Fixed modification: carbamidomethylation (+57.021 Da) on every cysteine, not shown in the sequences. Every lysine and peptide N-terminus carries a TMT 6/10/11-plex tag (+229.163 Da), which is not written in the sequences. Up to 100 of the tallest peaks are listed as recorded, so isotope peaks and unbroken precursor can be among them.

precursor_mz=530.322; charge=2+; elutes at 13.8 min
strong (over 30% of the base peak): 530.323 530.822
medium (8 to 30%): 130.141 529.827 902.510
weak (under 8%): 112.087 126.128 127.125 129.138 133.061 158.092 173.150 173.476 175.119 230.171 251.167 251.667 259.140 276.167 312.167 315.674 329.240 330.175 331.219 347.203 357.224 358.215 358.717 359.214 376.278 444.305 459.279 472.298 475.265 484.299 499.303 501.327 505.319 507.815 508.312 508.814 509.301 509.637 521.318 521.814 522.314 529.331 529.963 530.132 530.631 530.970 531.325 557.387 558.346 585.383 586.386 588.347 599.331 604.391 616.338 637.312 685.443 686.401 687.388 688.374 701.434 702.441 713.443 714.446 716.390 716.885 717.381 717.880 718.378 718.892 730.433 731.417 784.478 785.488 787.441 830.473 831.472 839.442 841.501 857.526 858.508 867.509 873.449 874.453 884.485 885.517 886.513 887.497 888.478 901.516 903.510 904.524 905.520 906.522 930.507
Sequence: ELLQATR
Conf.: 99%
Formula: C43[13C]4H83N12[15N]O14
Share of listed intensity explained: 72%
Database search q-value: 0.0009
Source protein: Protein kinase domain-containing protein (CHLRE_13g566450v5, A0A2K3CZC6)
Measured neutral mass: 1058.629 Da
Residues whose order the peaks leave open: none
Ion assignments: y1 (175.119), y2 (276.167), y3 (347.203), y4 (475.265), y5 (588.347), y6 (701.434), b1 (359.214), b2 (472.298), b3 (585.383), b4 (713.443), b5 (784.478), y1-NH3 (158.092), y2-NH3 (259.140), y3-NH3 (330.175), b6-H2O (867.509), a1 (331.219), a2 (444.305), a3 (557.387), a4 (685.443), precursor-H2O^2 (521.318), precursor-NH3^2 (521.814), precursor^2 (530.323), R-NH3 immonium (112.087), tag ion (230.171), reporter (126.128), reporter (127.125), reporter (129.138), reporter (130.141), precursor-NH3^2 iso1 (522.314), precursor^2 iso1 (530.822), precursor^2 iso2 (531.325), b3 iso1 (586.386), y6 iso1 (702.441), b4 iso1 (714.446), b5 iso1 (785.488)

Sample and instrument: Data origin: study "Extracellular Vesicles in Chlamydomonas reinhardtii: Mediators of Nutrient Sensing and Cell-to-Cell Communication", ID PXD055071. Organism of origin: Chlamydomonas reinhardtii. The proteins were cleaved with trypsin. How were the spectra acquired? On Orbitrap Fusion, using HCD.